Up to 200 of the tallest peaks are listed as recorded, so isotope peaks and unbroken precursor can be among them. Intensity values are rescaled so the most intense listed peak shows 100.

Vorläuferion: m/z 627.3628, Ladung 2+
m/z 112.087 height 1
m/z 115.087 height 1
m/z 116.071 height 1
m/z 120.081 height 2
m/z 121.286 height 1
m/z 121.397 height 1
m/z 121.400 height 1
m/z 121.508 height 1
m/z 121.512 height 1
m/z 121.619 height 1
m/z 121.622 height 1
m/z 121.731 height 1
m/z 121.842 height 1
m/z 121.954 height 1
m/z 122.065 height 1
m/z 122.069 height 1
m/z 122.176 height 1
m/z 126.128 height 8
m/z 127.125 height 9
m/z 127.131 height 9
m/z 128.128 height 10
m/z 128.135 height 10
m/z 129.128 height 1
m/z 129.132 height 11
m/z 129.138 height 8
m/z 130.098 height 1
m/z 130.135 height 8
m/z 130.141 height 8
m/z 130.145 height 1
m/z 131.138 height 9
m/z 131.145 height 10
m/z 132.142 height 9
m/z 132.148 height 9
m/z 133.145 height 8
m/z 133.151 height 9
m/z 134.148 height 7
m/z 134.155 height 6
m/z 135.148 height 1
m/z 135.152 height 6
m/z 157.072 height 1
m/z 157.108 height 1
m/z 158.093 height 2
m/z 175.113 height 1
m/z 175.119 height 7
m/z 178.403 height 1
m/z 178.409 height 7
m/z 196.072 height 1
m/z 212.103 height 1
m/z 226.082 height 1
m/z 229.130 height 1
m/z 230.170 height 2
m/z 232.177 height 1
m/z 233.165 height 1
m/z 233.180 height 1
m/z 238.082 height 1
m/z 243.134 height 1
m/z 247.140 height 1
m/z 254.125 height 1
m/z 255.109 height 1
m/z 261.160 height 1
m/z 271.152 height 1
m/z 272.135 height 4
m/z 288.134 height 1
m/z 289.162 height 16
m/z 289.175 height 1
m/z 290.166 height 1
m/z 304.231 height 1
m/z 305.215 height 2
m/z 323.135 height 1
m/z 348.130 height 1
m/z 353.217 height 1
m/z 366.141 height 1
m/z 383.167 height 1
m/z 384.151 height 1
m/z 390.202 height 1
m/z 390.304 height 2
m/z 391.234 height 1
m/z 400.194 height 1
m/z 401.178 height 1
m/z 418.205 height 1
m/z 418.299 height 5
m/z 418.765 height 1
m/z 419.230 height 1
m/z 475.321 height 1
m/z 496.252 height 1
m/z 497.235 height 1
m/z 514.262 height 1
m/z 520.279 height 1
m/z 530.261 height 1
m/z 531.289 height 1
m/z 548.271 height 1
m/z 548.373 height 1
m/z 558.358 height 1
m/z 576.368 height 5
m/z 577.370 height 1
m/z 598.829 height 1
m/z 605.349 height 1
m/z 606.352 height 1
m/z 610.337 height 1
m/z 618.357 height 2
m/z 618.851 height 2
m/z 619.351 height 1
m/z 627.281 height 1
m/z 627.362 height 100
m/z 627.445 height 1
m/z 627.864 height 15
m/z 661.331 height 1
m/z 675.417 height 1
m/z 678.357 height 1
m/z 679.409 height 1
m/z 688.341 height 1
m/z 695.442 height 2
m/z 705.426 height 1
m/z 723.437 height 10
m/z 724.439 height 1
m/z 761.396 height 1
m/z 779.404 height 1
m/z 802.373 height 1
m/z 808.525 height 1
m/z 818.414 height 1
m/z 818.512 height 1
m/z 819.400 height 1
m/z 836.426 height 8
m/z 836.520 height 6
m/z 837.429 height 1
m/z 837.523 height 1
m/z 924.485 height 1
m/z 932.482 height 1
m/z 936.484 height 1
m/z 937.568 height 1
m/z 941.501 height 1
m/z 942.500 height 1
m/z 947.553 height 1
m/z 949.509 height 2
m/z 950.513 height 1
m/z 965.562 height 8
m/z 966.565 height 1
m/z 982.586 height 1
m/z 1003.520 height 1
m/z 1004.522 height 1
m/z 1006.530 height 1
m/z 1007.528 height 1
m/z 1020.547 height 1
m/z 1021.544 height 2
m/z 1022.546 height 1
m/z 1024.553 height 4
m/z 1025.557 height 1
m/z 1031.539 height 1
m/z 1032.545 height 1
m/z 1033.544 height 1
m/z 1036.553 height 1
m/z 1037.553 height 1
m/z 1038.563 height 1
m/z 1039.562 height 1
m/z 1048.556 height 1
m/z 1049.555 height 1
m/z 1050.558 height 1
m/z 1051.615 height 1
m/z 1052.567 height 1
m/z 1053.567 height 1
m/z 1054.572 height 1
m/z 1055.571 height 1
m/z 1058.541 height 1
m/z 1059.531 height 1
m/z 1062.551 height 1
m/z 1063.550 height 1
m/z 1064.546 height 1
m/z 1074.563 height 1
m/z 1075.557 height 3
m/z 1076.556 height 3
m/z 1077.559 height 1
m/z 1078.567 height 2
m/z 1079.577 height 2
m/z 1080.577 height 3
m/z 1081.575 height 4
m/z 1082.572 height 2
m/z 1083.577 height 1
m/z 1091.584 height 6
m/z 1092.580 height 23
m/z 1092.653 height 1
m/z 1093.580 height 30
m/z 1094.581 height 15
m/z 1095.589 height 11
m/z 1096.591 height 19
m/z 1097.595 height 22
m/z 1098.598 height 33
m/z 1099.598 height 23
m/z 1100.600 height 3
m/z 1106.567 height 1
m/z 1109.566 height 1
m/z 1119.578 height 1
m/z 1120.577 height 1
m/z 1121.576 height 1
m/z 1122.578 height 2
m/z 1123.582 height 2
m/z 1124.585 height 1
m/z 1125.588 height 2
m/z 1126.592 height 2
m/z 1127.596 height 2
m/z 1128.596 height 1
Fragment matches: y1 +R = 175.119 | y2 +N = 289.162 | y3 +E = 418.205 | y4 +L = 531.289 | y5 +F = 678.357 | y6 +T = 779.404 | y6^2+ = 390.202 | y7 +G = 836.426 | b1 +(+304.21)-L = 418.299 | b2 +G = 475.321 | b3 +T = 576.368 | b4 +F = 723.437 | b5 +L = 836.520 | b6 +E = 965.562 | y1-H2O = 157.108 | y1-NH3 = 158.093 | y2-H2O = 271.152 | y2-NH3 = 272.135 | y3-H2O = 400.194 | y3-NH3 = 401.178 | y4-NH3 = 514.262 | y5-NH3 = 661.331 | y6-H2O = 761.396 | y7-H2O = 818.414 | y7-NH3 = 819.400 | b3-H2O = 558.358 | b4-H2O = 705.426 | b5-H2O = 818.512 | b6-H2O = 947.553 | a1 = 390.304 | a3 = 548.373 | a4 = 695.442 | a5 = 808.525 | a6 = 937.568 | p-H2O^2+ = 618.357 | p-NH3^2+ = 618.851 | p^2+ = 627.362 | int(GTFL) = 419.230 | imm(R-NH3) = 112.087 | imm(F) = 120.081 | intact tag = 305.215 | reporter = 126.128 | reporter = 127.125 | reporter = 127.131 | reporter = 128.128 | reporter = 128.135 | reporter = 129.128 | reporter = 129.132 | reporter = 129.138 | reporter = 130.135 | reporter = 130.141 | reporter = 130.145 | reporter = 131.138 | reporter = 131.145 | reporter = 132.142 | reporter = 132.148 | reporter = 133.145 | reporter = 133.151 | reporter = 134.148 | reporter = 134.155 | reporter = 135.148 | reporter = 135.152 | y2 M+1 = 290.166 | b3 M+1 = 577.370 | p-NH3^2+ M+1 = 619.351 | p^2+ M+1 = 627.864 | b4 M+1 = 724.439 | y7 M+1 = 837.429 | b5 M+1 = 837.523 | b6 M+1 = 966.565
Ranked matches:
1. (+304.21)-LGTFLENR [99%]
Mods: a TMTpro tag on the N-terminus
Mass error: +0.8 ppm
Intensity explained: 57%
Bonds covered: 7 of 7
Protein's organism: Homo sapiens
Precursor neutral mass: 1252.711 Da

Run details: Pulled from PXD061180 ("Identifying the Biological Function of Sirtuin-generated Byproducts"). Derived from Homo sapiens. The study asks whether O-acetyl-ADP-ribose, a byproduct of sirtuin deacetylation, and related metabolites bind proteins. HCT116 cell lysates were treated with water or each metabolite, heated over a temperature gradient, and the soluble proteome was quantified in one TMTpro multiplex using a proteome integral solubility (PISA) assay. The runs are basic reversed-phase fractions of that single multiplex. HCT116 NP-40 lysates treated 30 min with 1 mM metabolite or water, heated 48-58 °C, soluble fraction pooled, SP3 trypsin/LysC digestion, TMTpro labelling, basic RP fractionation (12 fractions), nanoLC-MS/MS on Orbitrap Fusion Lumos, HCD MS2. Digestion was done with trypsin. For these measurements the instrument was Orbitrap Fusion Lumos and fragmentation was done by HCD.